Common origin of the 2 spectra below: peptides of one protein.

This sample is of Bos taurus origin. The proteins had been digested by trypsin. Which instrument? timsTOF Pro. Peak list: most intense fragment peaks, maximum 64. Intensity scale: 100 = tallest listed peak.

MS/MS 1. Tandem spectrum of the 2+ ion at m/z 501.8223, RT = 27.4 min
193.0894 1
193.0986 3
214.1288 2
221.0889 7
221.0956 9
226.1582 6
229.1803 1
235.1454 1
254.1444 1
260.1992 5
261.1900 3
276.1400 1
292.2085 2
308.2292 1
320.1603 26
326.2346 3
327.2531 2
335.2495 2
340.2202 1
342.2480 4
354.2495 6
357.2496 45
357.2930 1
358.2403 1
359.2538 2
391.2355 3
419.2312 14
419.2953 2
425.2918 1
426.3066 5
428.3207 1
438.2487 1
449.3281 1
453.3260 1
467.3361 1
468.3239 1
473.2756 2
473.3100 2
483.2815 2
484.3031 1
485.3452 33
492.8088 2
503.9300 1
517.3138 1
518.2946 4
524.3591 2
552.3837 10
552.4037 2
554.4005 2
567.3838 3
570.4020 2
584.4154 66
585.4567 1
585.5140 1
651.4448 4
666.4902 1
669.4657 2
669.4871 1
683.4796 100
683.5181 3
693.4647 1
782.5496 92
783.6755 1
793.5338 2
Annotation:
683.4796  y6
782.5496  y7
584.4154  y5
357.2496  y3
485.3452  y4
320.1603  b3
419.2312  b4
221.0889  b2
354.2495  internal KPK
260.1992  y2
426.3066  internal VVVK
342.2480  y6++
518.2946  b5
193.0986  a2
391.2355  a4
567.3838  y5-NH3
473.3100  y8++
492.8088  precursor-H2O++
340.2202  y3-NH3
468.3239  y4-NH3
467.3361  y4-H2O
First choice: GYVVVKPKL
Conf.: 99%

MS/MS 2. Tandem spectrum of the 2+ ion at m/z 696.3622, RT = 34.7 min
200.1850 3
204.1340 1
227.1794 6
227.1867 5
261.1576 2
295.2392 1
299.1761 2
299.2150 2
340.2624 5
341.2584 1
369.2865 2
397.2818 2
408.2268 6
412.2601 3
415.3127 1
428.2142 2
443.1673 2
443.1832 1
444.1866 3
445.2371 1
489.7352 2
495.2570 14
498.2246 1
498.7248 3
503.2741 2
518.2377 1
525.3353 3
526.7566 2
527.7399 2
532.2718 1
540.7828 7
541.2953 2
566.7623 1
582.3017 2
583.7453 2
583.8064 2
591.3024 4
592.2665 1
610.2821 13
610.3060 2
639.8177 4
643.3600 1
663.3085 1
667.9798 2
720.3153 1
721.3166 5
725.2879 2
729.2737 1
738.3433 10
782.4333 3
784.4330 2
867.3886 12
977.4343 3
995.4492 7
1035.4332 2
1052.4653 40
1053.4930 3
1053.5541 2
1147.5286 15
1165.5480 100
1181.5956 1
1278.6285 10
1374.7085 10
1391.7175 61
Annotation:
1165.5480  y11
1391.7175  precursor
1052.4653  y10
1147.5286  y11-H2O
495.2570  y5
610.2821  y6
867.3886  y8
1278.6285  y12
738.3433  y7
995.4492  y9
408.2268  y4
227.1794  b2
340.2624  b3
721.3166  y7-NH3
639.8177  y12++
977.4343  y9-H2O
782.4333  b7
525.3353  b5
369.2865  a4
428.2142  internal LGQE
1035.4332  y10-NH3
261.1576  y3
397.2818  b4
204.1340  y2
498.2246  y9++
592.2665  y6-H2O
First choice: IILGQEQDSFGGK
Conf.: 99%

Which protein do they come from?
Mucosal pentraxin (MPTX, Q3T166).

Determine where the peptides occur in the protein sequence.
IILGQEQDSFGGK (150-162), GYVVVKPKL (209-217).

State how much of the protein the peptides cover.
Out of 217 residues, 22; that is 10%.